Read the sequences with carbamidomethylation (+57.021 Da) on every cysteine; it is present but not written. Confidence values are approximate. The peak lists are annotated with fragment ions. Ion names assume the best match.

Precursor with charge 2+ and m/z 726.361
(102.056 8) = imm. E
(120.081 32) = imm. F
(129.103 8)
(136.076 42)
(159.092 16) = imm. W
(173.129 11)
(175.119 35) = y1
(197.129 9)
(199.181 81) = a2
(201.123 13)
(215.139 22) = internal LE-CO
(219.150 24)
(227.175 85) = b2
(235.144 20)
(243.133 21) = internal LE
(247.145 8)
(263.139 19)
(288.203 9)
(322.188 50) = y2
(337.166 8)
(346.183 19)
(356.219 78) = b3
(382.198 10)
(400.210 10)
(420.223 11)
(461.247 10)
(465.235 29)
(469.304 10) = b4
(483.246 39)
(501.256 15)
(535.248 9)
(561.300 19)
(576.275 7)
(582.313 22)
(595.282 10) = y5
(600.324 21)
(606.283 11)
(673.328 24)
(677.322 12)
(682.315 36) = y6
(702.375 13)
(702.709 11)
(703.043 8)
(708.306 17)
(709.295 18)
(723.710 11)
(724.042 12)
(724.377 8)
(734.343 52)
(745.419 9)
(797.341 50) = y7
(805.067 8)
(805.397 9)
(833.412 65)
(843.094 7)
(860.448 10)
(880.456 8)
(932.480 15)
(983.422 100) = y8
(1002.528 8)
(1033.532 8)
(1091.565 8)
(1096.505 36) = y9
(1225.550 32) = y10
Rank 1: LLEIWDSSADFR (prob. 0.99)
Modified residues: none; Elemental formula: C66H98N16O21; Calculated mass: 1450.7092 Da; Specificity: one end was not made by the enzyme; Residues whose order the peaks leave open: S8-D10

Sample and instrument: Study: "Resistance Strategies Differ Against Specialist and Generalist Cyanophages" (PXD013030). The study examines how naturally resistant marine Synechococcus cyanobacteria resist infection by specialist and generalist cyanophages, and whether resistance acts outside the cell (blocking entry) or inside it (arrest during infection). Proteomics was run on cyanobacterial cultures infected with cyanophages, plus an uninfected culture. The peptides result from digestion with trypsin. Acquisition details: instrument Q Exactive, fragmentation HCD.